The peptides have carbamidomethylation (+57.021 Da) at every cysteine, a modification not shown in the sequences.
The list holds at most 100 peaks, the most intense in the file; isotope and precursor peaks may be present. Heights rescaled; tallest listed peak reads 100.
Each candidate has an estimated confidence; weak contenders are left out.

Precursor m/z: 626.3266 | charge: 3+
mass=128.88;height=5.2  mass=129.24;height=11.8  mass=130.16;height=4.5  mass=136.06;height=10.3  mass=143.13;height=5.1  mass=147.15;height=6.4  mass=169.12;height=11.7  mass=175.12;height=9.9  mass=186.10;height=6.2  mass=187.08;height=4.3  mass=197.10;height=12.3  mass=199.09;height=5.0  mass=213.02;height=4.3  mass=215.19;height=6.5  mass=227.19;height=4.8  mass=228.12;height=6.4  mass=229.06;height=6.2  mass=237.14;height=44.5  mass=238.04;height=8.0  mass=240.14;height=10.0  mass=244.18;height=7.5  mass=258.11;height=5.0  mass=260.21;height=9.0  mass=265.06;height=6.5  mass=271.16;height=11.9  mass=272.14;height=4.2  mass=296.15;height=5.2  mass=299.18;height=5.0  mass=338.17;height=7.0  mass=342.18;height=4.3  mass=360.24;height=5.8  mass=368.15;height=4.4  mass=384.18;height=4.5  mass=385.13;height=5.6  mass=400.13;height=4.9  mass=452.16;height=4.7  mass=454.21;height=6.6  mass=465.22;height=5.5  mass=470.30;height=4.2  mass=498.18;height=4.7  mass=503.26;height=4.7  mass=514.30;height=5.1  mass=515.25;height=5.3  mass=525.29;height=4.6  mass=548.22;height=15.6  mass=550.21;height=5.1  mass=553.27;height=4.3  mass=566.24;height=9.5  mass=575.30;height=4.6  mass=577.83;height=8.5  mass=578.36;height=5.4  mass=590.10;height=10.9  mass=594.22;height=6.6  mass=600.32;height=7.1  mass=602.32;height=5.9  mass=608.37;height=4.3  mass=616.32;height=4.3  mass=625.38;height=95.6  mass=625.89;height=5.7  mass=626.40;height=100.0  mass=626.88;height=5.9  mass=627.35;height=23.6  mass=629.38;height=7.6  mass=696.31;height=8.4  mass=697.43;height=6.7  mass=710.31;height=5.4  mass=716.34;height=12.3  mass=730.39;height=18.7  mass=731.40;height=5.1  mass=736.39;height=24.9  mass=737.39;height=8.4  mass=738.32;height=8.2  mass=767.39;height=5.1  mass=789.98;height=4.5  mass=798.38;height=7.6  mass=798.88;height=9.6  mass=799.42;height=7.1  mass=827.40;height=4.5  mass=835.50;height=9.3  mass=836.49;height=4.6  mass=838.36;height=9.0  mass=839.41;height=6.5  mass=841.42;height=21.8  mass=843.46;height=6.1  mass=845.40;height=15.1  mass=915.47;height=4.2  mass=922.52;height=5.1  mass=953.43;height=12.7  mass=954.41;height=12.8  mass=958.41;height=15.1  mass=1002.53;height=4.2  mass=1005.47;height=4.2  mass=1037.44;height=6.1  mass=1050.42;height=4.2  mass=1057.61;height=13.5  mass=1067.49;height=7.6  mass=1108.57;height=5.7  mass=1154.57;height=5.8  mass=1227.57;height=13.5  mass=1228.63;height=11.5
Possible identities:
- TYQEKPESAINNLELK, 0.99
Formula: C82H133N21O29
Matched intensity: 14%
Bond coverage: 7 of 15
Species: Trichodesmium erythraeum
Observed mass: 1875.958 Da
Interpreted peaks: 136.06 = imm Y, 147.15 = y1, 237.14 = a2, 260.21 = y2, 265.06 = b2, 616.32 = y5, 730.39 = y6, 731.40 = y6+i, 843.46 = y7, 1227.57 = y11, 1228.63 = y11+i

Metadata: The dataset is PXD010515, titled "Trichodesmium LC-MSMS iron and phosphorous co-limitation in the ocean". The sample analysed here came from Trichodesmium erythraeum IMS101. Experimental condition: strain: IMS101. enzyme=trypsin. Recorded on Orbitrap Fusion. Low-resolution MS/MS; allow 0.5 m/z on fragment masses.